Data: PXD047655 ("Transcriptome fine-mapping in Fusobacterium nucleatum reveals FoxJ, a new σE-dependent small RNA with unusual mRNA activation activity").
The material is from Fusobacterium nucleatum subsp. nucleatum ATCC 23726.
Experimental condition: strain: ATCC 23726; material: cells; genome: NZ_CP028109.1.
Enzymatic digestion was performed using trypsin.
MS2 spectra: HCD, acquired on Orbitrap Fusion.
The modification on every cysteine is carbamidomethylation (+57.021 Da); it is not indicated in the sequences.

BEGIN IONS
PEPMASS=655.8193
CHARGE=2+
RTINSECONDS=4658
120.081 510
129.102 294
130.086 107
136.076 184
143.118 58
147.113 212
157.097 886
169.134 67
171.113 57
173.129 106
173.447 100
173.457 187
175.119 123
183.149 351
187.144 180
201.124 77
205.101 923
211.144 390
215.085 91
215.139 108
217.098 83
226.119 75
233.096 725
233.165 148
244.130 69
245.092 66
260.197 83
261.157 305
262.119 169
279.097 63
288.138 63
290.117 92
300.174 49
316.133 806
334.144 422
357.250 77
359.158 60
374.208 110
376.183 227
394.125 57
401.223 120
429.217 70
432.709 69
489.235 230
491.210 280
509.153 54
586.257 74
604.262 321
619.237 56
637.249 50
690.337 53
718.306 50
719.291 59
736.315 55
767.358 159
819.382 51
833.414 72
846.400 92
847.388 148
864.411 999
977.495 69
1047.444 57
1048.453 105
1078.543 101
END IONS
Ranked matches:
1. TMTLPLYDDNK (confidence 99%)
Mods: none
Formula: C57H91N13O20S
Calculated monoisotopic mass: 1309.6224 Da
Precursor error: +1.3 ppm
Matched intensity: 68%
Bonds covered: 8 of 10
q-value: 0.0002
Observed mass: 1309.624 Da
Order not fixed by the main ion series: T1-M2, L6-Y7
Fragment annotation: y1-H2O (129.102); y1-NH3 (130.086); imm(Y) (136.076); y1 (147.113); internal LP-CO (183.149); internal TL-CO (187.144); a2 (205.101); internal LP (211.144); b2-H2O (215.085); internal TL (215.139); b2 (233.096); y2-NH3 (244.130); y2 (261.157); internal YD (279.097); b3-H2O (316.133); b3 (334.144); y3-NH3 (359.158); internal PLY (374.208); y3 (376.183); internal YDD (394.125); b4-H2O (429.217); y7^2 (432.709); internal PLYD (489.235); y4 (491.210); internal PLYDD (604.262); y5-NH3 (637.249); internal PLYDDN (718.306); y6 (767.358); y7-H2O (846.400); y7-NH3 (847.388); y7 (864.411); y8 (977.495); y9 (1078.543)